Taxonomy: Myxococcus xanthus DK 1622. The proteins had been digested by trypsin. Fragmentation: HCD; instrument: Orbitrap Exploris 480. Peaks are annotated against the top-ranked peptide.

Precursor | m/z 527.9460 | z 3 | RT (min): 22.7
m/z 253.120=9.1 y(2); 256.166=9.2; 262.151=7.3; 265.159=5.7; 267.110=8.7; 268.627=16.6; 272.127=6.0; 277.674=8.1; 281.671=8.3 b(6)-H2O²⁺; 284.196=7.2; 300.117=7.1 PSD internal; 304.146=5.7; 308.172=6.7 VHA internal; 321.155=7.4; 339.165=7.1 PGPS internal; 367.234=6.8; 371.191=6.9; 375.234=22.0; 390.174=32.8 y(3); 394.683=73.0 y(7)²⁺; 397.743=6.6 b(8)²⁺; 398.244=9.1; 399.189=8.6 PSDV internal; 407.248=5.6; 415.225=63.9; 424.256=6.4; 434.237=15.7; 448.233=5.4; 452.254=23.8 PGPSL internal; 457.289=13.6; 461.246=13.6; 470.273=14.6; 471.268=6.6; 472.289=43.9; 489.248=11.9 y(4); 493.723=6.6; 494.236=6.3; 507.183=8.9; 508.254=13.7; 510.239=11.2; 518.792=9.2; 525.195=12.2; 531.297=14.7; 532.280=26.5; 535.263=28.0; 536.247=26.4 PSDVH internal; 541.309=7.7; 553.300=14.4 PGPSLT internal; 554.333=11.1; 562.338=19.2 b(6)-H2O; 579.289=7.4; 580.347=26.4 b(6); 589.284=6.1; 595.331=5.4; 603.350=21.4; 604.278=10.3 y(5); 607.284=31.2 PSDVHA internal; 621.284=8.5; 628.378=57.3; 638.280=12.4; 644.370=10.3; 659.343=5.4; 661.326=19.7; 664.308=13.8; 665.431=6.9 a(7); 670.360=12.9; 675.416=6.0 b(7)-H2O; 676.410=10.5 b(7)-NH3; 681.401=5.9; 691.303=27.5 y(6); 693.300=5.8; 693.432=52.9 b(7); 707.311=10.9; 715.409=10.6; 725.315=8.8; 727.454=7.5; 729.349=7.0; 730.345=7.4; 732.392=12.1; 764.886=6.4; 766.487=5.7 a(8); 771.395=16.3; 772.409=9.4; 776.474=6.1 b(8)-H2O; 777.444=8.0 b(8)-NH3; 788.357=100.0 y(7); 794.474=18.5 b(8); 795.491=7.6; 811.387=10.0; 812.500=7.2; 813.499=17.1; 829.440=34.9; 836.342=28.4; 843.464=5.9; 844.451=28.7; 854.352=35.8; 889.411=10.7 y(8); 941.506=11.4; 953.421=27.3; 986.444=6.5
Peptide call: KLPGPSLTPSDVHAY
Est. probability: 99%
PTMs: none
Chemical formula: C72H112N18O22
Calculated mass: 1580.8199 Da
Precursor error: -2.3 ppm
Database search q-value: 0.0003
From protein: glutathione transferase (MXAN_1427, Q1DCD9)
Cleavage: one end was not made by the enzyme
Stretches of unproven order: K1-S6, A14-Y15